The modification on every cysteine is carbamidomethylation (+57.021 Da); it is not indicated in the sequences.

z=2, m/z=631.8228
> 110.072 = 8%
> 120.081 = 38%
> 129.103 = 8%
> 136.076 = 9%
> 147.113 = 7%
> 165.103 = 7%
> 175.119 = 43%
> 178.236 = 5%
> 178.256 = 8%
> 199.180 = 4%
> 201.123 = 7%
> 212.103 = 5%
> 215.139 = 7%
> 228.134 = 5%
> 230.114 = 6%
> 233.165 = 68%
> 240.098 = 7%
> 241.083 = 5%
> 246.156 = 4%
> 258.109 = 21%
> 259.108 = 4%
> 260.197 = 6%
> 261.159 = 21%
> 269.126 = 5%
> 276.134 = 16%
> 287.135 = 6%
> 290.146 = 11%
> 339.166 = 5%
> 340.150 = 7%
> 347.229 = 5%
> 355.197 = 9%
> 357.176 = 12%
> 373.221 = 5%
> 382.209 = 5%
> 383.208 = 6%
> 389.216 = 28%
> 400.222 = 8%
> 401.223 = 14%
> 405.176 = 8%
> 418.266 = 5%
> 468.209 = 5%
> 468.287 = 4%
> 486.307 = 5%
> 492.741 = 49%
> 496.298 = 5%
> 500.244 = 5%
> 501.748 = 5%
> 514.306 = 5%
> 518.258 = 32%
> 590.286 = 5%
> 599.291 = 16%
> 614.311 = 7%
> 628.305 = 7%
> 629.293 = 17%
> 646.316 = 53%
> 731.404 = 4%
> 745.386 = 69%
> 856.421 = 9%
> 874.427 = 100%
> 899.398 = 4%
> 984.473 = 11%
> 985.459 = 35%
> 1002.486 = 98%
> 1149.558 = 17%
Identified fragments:
  874.427 b7+
  1002.486 y8+
  745.386 b6+
  233.165 a2+
  646.316 y5+
  492.741 y8-H2O++
  175.119 y1+
  120.081 immonium F
  985.459 y8-NH3+
  518.258 b4+
  389.216 b3+
  258.109 internal-QE
  261.159 b2+
  629.293 y5-NH3+
  1149.558 y9+
  276.134 internal-FQ
  357.176 internal-QEV
  290.146 y2+
  984.473 y8-H2O+
  856.421 b7-H2O+
  405.176 internal-FQE
  628.305 y5-H2O+
  240.098 internal-QE-H2O
  230.114 internal-QE-CO
  228.134 internal-VQ
  500.244 b4-H2O+
  501.748 y8++
  339.166 internal-QEV-H2O
Best candidate: LFQEVQEVDR
Assignment confidence: 0.99
Modifications: none; Theoretical neutral mass: 1261.6303 Da; Error: +0.6 ppm; Residues whose order the peaks leave open: none

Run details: Taxon: Moorella thermoacetica ATCC 39073. Experimental condition: strain: ATCC 39073. For digestion, trypsin was used. MS2 spectra: HCD, acquired on Orbitrap Fusion Lumos.